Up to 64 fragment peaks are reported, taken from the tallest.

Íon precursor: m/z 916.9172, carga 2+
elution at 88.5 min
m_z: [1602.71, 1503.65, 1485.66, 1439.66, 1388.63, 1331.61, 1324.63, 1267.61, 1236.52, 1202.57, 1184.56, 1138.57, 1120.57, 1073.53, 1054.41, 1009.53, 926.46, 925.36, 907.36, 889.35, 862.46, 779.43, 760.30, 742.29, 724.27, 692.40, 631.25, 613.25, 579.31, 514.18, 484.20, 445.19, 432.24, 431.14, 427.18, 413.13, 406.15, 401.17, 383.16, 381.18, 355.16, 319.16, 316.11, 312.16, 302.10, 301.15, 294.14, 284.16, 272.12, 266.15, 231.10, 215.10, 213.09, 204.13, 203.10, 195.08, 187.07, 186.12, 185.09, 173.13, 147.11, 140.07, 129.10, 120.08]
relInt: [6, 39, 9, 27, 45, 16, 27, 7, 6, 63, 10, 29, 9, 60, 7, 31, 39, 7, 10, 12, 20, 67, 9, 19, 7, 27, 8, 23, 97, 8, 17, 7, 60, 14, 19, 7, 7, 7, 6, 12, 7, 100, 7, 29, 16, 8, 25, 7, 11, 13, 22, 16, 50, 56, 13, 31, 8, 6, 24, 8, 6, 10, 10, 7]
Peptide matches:
1) ETVDGEEFM[+15.9949]SLFIDGK (99%)
Matched intensity: 86%
Precursor neutral mass: 1831.820 Da
Identified fragments:
m/z 319.16: y3
m/z 579.31: y5
m/z 779.43: y7
m/z 1202.57: y10
m/z 432.24: y4
m/z 1073.53: y9
m/z 204.13: y2
m/z 213.09: b2-H2O
m/z 1388.63: y12
m/z 926.46: y8
m/z 1503.65: y13
m/z 1009.53: y9-CH4SO
m/z 312.16: b3-H2O
m/z 1138.57: y10-CH4SO
m/z 692.40: y6
m/z 1324.63: y12-CH4SO
m/z 1439.66: y13-CH4SO
m/z 613.25: b6-H2O
m/z 231.10: b2
m/z 862.46: y8-CH4SO
m/z 427.18: b4-H2O
m/z 742.29: b7-H2O
m/z 484.20: b5-H2O
m/z 1331.61: y11
m/z 302.10: int DGE
m/z 215.10: int VD
m/z 431.14: int DGEE
m/z 203.10: a2
m/z 889.35: b8-H2O
m/z 272.12: int VDG
m/z 129.10: y1-H2O
m/z 1184.56: y10-H2O
m/z 907.36: b8
m/z 1485.66: y13-H2O
m/z 760.30: b7
m/z 187.07: int GE
m/z 631.25: b6
m/z 301.15: y3-H2O
m/z 1267.61: y11-CH4SO
m/z 120.08: imm(F)
m/z 1054.41: b9
m/z 316.11: int GEE
m/z 445.19: b4
m/z 401.17: int VDGE
m/z 1236.52: b11-H2O
m/z 147.11: y1
m/z 186.12: y2-H2O
m/z 1602.71: y14

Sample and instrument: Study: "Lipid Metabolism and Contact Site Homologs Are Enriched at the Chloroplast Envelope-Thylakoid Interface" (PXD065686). The sample is from Lathyrus oleraceus. Sample conditions: material: chloroplast membrane fraction; extract: sucrose gradient membrane fraction, in-gel tryptic digest. The digesting enzyme was trypsin. Instrument for these spectra: Orbitrap Eclipse.